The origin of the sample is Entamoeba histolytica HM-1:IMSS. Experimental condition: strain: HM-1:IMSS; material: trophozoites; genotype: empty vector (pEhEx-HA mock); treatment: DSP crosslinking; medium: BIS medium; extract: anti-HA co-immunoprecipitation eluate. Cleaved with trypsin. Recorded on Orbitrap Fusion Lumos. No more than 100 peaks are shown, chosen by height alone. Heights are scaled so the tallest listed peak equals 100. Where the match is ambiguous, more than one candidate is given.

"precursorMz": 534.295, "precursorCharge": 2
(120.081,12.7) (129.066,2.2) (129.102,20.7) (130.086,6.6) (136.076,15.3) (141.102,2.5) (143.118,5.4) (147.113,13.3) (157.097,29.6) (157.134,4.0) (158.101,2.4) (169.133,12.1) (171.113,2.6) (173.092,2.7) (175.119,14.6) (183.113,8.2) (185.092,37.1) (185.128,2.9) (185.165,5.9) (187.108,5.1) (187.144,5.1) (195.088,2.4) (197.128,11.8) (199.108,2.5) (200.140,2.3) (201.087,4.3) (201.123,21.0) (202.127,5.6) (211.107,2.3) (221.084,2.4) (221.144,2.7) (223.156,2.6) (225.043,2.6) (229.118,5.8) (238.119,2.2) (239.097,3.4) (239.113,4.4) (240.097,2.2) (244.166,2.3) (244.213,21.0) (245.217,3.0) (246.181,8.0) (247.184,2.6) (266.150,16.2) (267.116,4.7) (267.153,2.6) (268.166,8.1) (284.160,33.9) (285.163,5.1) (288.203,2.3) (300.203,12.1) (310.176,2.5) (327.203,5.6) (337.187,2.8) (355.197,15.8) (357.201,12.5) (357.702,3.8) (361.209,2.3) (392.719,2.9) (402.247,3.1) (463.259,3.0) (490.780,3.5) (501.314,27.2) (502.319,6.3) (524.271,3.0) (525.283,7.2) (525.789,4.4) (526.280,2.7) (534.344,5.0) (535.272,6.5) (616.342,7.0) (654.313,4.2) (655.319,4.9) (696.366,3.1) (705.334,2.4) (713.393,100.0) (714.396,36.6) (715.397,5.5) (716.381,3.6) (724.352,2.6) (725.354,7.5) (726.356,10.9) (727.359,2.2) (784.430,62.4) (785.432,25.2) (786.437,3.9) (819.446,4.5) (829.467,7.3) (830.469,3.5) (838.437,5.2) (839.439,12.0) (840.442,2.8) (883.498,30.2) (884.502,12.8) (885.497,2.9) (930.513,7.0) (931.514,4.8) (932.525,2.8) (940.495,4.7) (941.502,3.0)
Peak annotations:
- internal-VA-CO, 143.118
- a2, 157.097
- a2 isotope, 158.101
- internal-PV-CO, 169.133
- internal-VA, 171.113
- y1, 175.119
- b2, 185.092
- internal-PV, 197.128
- b3-H2O, 266.150
- b3-H2O isotope, 267.153
- internal-PVA, 268.166
- b3, 284.160
- b3 isotope, 285.163
- y2, 288.203
- a4, 327.203
- b4-H2O, 337.187
- b4, 355.197
- y6++, 357.201
- y6++ isotope, 357.702
- y7++, 392.719
- y3, 402.247
- y9++, 490.780
- y4, 501.314
- y4 isotope, 502.319
- y5, 616.342
- y6-NH3, 696.366
- y6, 713.393
- y6 isotope, 714.396
- y6 2nd isotope, 715.397
- y7, 784.430
- y7 isotope, 785.432
- y7 2nd isotope, 786.437
- y8, 883.498
- y8 isotope, 884.502
Candidates, best first:
1) SPVAPDVNLR	firm
Modifications: none | Formula: C46H78N14O15 | Calculated monoisotopic mass: 1066.5771 Da | Matched intensity: 60% | Taxon: Entamoeba histolytica | Neutral mass: 1066.575 Da